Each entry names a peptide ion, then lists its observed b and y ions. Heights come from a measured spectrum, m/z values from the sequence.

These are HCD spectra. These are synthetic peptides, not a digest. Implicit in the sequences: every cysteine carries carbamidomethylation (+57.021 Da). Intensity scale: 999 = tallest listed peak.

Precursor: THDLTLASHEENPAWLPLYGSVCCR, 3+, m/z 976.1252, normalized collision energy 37
175.119 | 110 <y1>
239.114 | 365 <b2>
335.150 | 28 <y2>
341.182 | 9 <b6++>
354.141 | 228 <b3>
467.225 | 72 <b4>
488.746 | 22 <b9++>
495.180 | 43 <y3>
553.267 | 58 <b10++>
556.255 | 33 <y9++>
568.273 | 59 <b5>
594.249 | 39 <y4>
617.789 | 71 <b11++>
674.810 | 395 <b12++>
681.281 | 34 <y5>
681.357 | 28 <b6>
723.336 | 165 <b13++>
738.302 | 226 <y6>
752.394 | 77 <b7>
758.855 | 102 <b14++>
839.426 | 45 <b8>
851.895 | 13 <b15++>
901.365 | 311 <y7>
976.485 | 238 <b9>
1014.450 | 99 <y8>
1105.527 | 36 <b10>
1111.502 | 999 <y9>
1224.586 | 168 <y10>
1234.570 | 46 <b11>
1348.613 | 107 <b12>
1410.666 | 98 <y11>
1445.666 | 14 <b13>
1481.703 | 17 <y12>
1516.703 | 31 <b14>
1578.756 | 23 <y13>

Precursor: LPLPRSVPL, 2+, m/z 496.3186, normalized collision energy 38
132.102 | 5 <y1>
211.144 | 279 <b2>
229.155 | 553 <y2>
324.228 | 13 <b3>
328.223 | 5 <y3>
332.711 | 4 <b6++>
334.708 | 8 <y6++>
382.245 | 5 <b7++>
391.250 | 2 <y7++>
421.281 | 3 <b4>
439.777 | 20 <y8++>
571.356 | 22 <y5>
577.382 | 19 <b5>
664.414 | 80 <b6>
668.409 | 999 <y6>
763.482 | 85 <b7>
781.493 | 258 <y7>
860.535 | 4 <b8>
878.546 | 250 <y8>

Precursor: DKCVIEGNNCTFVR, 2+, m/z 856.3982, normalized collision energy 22
175.119 | 264 <y1>
244.129 | 270 <b2>
274.187 | 83 <y2>
404.160 | 369 <b3>
503.228 | 535 <b4>
522.303 | 68 <y4>
616.312 | 571 <b5>
734.837 | 241 <y12++>
745.355 | 407 <b6>
796.377 | 125 <y6>
798.885 | 644 <y13++>
802.376 | 195 <b7>
910.420 | 110 <y7>
916.419 | 66 <b8>
967.441 | 999 <y8>
1096.484 | 941 <y9>
1209.568 | 659 <y10>
1308.636 | 178 <y11>
1468.667 | 106 <y12>

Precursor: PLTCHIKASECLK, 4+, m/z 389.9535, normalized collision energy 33
147.113 | 999 <y1>
211.144 | 421 <b2>
260.197 | 374 <y2>
305.144 | 117 <b5++>
418.221 | 338 <y7++>
420.228 | 755 <y3>
474.763 | 109 <y8++>
543.292 | 282 <y9++>
549.270 | 325 <y4>
569.290 | 98 <b10++>
609.281 | 388 <b5>
623.308 | 425 <y10++>
636.302 | 402 <y5>
673.831 | 426 <y11++>
707.339 | 743 <y6>
835.434 | 693 <y7>
948.518 | 123 <y8>

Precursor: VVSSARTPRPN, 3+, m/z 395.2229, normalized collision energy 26
199.144 | 53 <b2>
230.114 | 16 <y2>
406.230 | 6 <y7++>
449.746 | 26 <y8++>
483.267 | 13 <y4>
493.262 | 999 <y9++>
542.797 | 416 <y10++>
584.315 | 12 <y5>

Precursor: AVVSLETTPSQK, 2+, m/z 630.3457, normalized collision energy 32
147.113 | 41 <y1>
171.113 | 829 <b2>
270.181 | 173 <b3>
275.171 | 54 <y2>
357.213 | 85 <b4>
362.203 | 82 <y3>
459.256 | 942 <y4>
470.297 | 12 <b5>
545.293 | 7 <y10++>
560.304 | 184 <y5>
661.352 | 427 <y6>
790.394 | 626 <y7>
903.478 | 397 <y8>
990.510 | 999 <y9>
1089.579 | 432 <y10>

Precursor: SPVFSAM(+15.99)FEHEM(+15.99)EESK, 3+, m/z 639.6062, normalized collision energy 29
147.113 | 80 <y1>
185.092 | 452 <b2>
234.145 | 285 <y2>
284.160 | 351 <b3>
363.187 | 47 <y3>
431.229 | 101 <b4>
453.187 | 73 <y7++>
492.230 | 25 <y4>
518.261 | 19 <b5>
575.255 | 27 <b10++>
591.243 | 28 <y9++>
639.265 | 58 <y5>
664.760 | 82 <y10++>
700.279 | 147 <y11++>
713.294 | 41 <b12++>
743.795 | 599 <y12++>
768.308 | 86 <y6>
777.816 | 15 <b13++>
817.329 | 999 <y13++>
866.863 | 387 <y14++>
883.402 | 23 <b8>
905.367 | 109 <y7>
915.390 | 21 <y15++>
1034.410 | 61 <y8>
1181.478 | 72 <y9>
1486.583 | 12 <y12>

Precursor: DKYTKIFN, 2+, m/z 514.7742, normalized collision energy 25
133.061 | 186 <y1>
244.129 | 574 <b2>
261.158 | 39 <y4++>
280.129 | 200 <y2>
375.213 | 32 <b6++>
393.213 | 118 <y3>
407.193 | 252 <b3>
448.747 | 377 <b7++>
457.261 | 631 <y7++>
508.240 | 107 <b4>
521.308 | 145 <y4>
622.356 | 511 <y5>
636.335 | 86 <b5>
749.419 | 181 <b6>
785.419 | 999 <y6>
896.488 | 89 <b7>

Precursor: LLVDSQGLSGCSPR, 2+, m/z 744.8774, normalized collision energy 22
175.119 | 28 <y1>
227.175 | 974 <b2>
272.172 | 275 <y2>
326.244 | 294 <b3>
359.204 | 298 <y3>
417.200 | 63 <y8++>
441.271 | 275 <b4>
481.230 | 25 <y9++>
519.234 | 90 <y4>
524.746 | 79 <y10++>
528.303 | 120 <b5>
576.256 | 525 <y5>
582.259 | 62 <y11++>
631.793 | 839 <y12++>
656.361 | 289 <b6>
663.288 | 999 <y6>
688.335 | 138 <y13++>
713.383 | 140 <b7>
776.372 | 226 <y7>
826.467 | 228 <b8>
833.393 | 863 <y8>
913.499 | 112 <b9>
961.452 | 233 <y9>
970.520 | 18 <b10>
1048.484 | 271 <y10>
1130.551 | 65 <b11>
1163.511 | 513 <y11>
1217.583 | 61 <b12>
1262.579 | 303 <y12>
1314.636 | 6 <b13>
1375.663 | 9 <y13>

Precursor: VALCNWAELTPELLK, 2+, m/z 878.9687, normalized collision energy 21
147.113 | 101 <y1>
171.113 | 96 <b2>
260.197 | 133 <y2>
284.197 | 109 <b3>
373.281 | 73 <y3>
444.228 | 156 <b4>
502.324 | 19 <y4>
558.270 | 111 <b5>
599.376 | 999 <y5>
657.359 | 6 <y11++>
700.424 | 626 <y6>
737.374 | 341 <y12++>
744.350 | 268 <b6>
793.916 | 501 <y13++>
813.508 | 348 <y7>
815.387 | 133 <b7>
829.435 | 77 <y14++>
942.551 | 443 <y8>
944.429 | 157 <b8>
1013.588 | 932 <y9>
1057.514 | 217 <b9>
1158.561 | 250 <b10>
1199.667 | 289 <y10>
1313.710 | 311 <y11>
1384.657 | 25 <b12>
1473.741 | 160 <y12>
1497.741 | 43 <b13>
1586.825 | 31 <y13>
1610.825 | 37 <b14>

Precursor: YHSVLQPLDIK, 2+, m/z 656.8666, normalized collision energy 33
147.113 | 181 <y1>
260.197 | 307 <y2>
301.130 | 999 <b2>
357.213 | 10 <y6++>
364.690 | 10 <b6++>
375.224 | 88 <y3>
388.162 | 154 <b3>
413.216 | 13 <b7++>
487.230 | 43 <b4>
488.308 | 15 <y4>
527.272 | 6 <b9++>
575.335 | 195 <y10++>
585.361 | 439 <y5>
600.314 | 73 <b5>
713.419 | 29 <y6>
728.373 | 125 <b6>
825.425 | 3 <b7>
826.503 | 108 <y7>
925.572 | 83 <y8>
938.509 | 7 <b8>
1012.604 | 382 <y9>
1053.536 | 51 <b9>
1166.620 | 9 <b10>

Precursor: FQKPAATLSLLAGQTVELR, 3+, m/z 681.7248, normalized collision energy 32
175.119 | 125 <y1>
276.134 | 120 <b2>
288.203 | 125 <y2>
417.246 | 83 <y3>
429.248 | 46 <b8++>
472.764 | 97 <b9++>
516.314 | 125 <y4>
529.306 | 56 <b10++>
617.362 | 179 <y5>
643.356 | 41 <b6>
744.404 | 91 <b7>
745.420 | 169 <y6>
802.442 | 999 <y7>
857.488 | 53 <b8>
873.479 | 815 <y8>
944.520 | 139 <b9>
986.563 | 288 <y9>
1057.604 | 144 <b10>
1099.647 | 66 <y10>
1186.679 | 47 <y11>

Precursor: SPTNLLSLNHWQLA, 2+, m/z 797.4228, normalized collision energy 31
185.092 | 621 <b2>
203.139 | 220 <y2>
286.140 | 302 <b3>
331.198 | 100 <y3>
400.183 | 789 <b4>
513.267 | 952 <b5>
517.277 | 118 <y4>
539.288 | 282 <b10++>
626.351 | 334 <b6>
632.328 | 219 <b11++>
654.336 | 413 <y5>
696.357 | 459 <b12++>
752.899 | 84 <b13++>
768.379 | 288 <y6>
881.463 | 284 <y7>
940.510 | 78 <b9>
968.495 | 999 <y8>
1077.569 | 287 <b10>
1081.579 | 939 <y9>
1194.663 | 254 <y10>
1263.648 | 186 <b11>
1308.706 | 310 <y11>
1391.707 | 200 <b12>
1409.754 | 245 <y12>

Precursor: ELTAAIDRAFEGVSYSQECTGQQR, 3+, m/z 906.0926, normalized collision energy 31
175.119 | 271 <y1>
243.134 | 333 <b2>
303.178 | 299 <y2>
344.182 | 144 <b3>
375.172 | 52 <y6++>
415.219 | 53 <b4>
431.236 | 133 <y3>
486.256 | 115 <b5>
488.258 | 565 <y4>
503.722 | 54 <y8++>
547.238 | 96 <y9++>
589.305 | 434 <y5>
599.340 | 37 <b6>
609.312 | 47 <b11++>
637.822 | 145 <b12++>
749.336 | 960 <y6>
750.331 | 320 <y13++>
870.468 | 100 <b8>
878.378 | 923 <y7>
941.505 | 154 <b9>
1001.955 | 55 <y17++>
1006.437 | 499 <y8>
1059.469 | 178 <y18++>
1088.573 | 192 <b10>
1093.469 | 999 <y9>
1116.011 | 226 <y19++>
1143.521 | 59 <b21++>
1151.530 | 242 <y20++>
1187.048 | 239 <y21++>
1217.616 | 243 <b11>
1237.572 | 459 <y22++>
1256.532 | 436 <y10>
1274.638 | 376 <b12>
1343.564 | 576 <y11>
1373.706 | 400 <b13>
1460.738 | 198 <b14>
1499.654 | 70 <y13>
1623.801 | 66 <b15>
1710.833 | 43 <b16>